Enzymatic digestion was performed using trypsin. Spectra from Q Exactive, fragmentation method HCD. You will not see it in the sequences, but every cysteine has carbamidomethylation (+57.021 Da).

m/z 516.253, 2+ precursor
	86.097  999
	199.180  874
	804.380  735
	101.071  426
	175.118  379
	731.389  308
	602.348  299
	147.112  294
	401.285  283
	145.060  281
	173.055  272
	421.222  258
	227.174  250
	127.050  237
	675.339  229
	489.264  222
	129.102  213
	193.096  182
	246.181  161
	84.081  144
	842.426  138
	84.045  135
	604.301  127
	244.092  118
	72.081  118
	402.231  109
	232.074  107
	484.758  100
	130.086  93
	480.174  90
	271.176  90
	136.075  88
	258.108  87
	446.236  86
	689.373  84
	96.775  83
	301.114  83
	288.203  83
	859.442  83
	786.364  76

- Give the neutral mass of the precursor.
  It comes to 1030.491 Da, via (m/z − 1.00728) × 2.

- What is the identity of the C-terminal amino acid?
  The residue is lysine (K).

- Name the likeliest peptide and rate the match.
  GDQELNEVK
Probability correct: 0.99

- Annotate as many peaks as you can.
  Imm-V: 72.081
Imm-E-H2O: 84.045
Imm-K-NH3: 84.081
Imm-L/I: 86.097
Imm-Q: 101.071
y1-H2O: 129.102
y1-NH3: 130.086
a2: 145.060
y1: 147.112
b2: 173.055
y2: 246.181
b3: 301.114
y7-H2O++: 421.222
y4: 489.264
y5: 602.348
y6: 731.389
y7-NH3: 842.426
y7: 859.442

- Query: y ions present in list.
  y1, y2, y4, y5, y6 and y7.

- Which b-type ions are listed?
  b2 and b3.

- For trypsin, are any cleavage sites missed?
  Zero.

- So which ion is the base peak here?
  The annotation at m/z 86.097 is Imm-L/I, which stands for the immonium ion of leucine or isoleucine.